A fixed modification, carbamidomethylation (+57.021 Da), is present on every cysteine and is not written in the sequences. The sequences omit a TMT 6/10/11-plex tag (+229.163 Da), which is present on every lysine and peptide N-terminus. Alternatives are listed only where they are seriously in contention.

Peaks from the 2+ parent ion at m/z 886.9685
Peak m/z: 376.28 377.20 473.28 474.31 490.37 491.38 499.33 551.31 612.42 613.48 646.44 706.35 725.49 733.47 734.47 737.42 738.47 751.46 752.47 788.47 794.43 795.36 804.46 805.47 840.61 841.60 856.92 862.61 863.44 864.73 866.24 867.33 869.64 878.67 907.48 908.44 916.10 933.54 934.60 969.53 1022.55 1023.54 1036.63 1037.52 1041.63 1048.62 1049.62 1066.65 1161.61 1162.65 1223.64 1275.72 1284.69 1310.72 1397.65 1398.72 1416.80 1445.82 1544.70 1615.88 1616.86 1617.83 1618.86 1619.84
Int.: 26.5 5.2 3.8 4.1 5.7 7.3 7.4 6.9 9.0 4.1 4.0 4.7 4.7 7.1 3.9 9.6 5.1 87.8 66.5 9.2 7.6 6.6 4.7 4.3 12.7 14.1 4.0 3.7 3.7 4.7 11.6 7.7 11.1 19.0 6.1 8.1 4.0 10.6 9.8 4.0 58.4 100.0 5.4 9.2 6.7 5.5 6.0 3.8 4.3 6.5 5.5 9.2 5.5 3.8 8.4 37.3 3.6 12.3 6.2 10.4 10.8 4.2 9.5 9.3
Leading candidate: SFSWGIDPYDK
Match probability: 0.99
Mass error: +2.1 ppm | Intensity explained: 33% | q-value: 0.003 | Measured neutral mass: 1771.922 Da | Stretches of unproven order: S1-S3, P8-Y9
Fragment ions: 376.28 is y1, 377.20 is y1 M+1, 473.28 is y2-H2O, 474.31 is y2-NH3, 490.37 is y6++, 491.38 is y2, 551.31 is b3, 733.47 is y4-H2O, 737.42 is b4, 738.47 is b4 M+1, 751.46 is y4, 794.43 is b5, 907.48 is b6, 1022.55 is b7, 1036.63 is y7, 1397.65 is b10

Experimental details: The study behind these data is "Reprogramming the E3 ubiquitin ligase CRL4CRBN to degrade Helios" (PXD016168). This sample is of Homo sapiens origin. Experimental condition: run type: fraction series; strain: Jurkat; material: cells; health: T-cell acute lymphoblastic leukemia cell line; time: 4 hours; tmt channels: vehicle (DMSO) x3, ALV1 1 µM, ALV2 1 µM; fraction: 9. The enzyme used for digestion was trypsin. The instrument was Orbitrap Fusion Lumos, and the fragmentation method was CID. Fragments were measured at unit resolution, so match them within 0.5 m/z.